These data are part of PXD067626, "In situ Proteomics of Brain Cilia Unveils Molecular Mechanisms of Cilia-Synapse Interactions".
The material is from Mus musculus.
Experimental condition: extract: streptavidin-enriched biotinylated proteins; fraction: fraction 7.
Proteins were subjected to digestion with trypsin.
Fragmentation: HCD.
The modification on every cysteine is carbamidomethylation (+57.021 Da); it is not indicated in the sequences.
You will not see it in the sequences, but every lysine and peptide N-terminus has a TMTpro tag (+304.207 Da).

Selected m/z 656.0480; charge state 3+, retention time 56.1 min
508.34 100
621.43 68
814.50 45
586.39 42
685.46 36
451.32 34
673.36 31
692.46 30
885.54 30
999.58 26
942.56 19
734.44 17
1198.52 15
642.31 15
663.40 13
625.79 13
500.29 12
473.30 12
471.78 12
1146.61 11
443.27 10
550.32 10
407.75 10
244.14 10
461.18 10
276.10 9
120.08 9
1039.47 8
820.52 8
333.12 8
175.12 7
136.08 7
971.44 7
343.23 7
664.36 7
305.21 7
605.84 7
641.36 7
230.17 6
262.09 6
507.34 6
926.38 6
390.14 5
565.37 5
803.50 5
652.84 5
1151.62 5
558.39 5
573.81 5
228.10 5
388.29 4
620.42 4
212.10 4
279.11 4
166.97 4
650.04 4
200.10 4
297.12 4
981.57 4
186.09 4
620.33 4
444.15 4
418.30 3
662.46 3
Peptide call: PAIVEAGGM(+15.99)QALGK
Match confidence: almost certain, 99%
Chemical formula: C74[13C]14H150N18[15N]4O25S | Precursor error: +0.4 ppm | Bond coverage: 12 of 13 | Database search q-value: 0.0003 | Taxon: Mus musculus | Order not shown by the fragments: P1-A2
Assignments:
508.34 y2+
621.43 y3+
814.50 b5+
586.39 b3+
685.46 b4+
451.32 y1+
692.46 y4+
885.54 b6+
999.58 b8+
942.56 b7+
473.30 b2+
1146.61 b9+
276.10 int. M(+15.99)Q
820.52 y5+
333.12 int. GM(+15.99)Q
305.21 tag ion
262.09 int. GGM(+15.99)
390.14 int. GGM(+15.99)Q
558.39 a3+
650.04 p-H2O+++
200.10 int. QA
981.57 b8-H2O+
186.09 int. AGG